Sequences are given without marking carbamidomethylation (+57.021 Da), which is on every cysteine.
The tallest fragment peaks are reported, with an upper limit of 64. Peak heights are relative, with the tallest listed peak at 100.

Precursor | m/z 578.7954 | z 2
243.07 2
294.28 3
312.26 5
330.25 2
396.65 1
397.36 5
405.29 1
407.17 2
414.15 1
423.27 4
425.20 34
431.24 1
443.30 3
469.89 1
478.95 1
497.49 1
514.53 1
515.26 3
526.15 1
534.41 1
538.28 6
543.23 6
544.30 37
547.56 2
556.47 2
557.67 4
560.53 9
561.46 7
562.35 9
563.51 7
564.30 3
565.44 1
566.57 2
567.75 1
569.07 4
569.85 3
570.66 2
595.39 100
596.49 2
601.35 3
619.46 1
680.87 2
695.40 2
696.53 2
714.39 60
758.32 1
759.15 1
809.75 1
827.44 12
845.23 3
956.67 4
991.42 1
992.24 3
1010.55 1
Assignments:
544.30 y4+
601.35 y5+
714.39 y6+
827.44 y7+
956.67 y8+
443.30 b4+
312.26 b3-H2O+
425.20 b4-H2O+
538.28 b5-H2O+
595.39 b6-H2O+
596.49 b6-H2O+ isotope
Assignment: EAEILGDEFK(+6.02), 0.99
Modified residues: a heavy SILAC label on K10
Calculated monoisotopic mass: 1155.5755 Da
Matched intensity: 70%
Cleavages seen: 5 of 9

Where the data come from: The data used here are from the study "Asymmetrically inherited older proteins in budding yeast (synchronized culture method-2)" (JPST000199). The sample originates from Saccharomyces cerevisiae. The study seeks yeast proteins whose older copies are preferentially retained by mother cells at division, which may contribute to replicative aging. Virgin G1 cells were grown through one synchronized cycle while newly synthesized proteins were labelled with stable-isotope amino acids; mother and daughter cells were then separated and their proteomes analysed in three datasets, each fractionated. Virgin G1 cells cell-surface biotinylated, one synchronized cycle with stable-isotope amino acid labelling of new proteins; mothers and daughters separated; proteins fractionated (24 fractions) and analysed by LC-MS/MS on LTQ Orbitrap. Conditions of this sample: run type: fraction series; material: mother cells; time: one synchronized cell cycle from virgin G1 cells; fraction: 2. Enzymatic digestion was performed using trypsin. Data acquired on LTQ Orbitrap. Fragment tolerance: 0.5 m/z.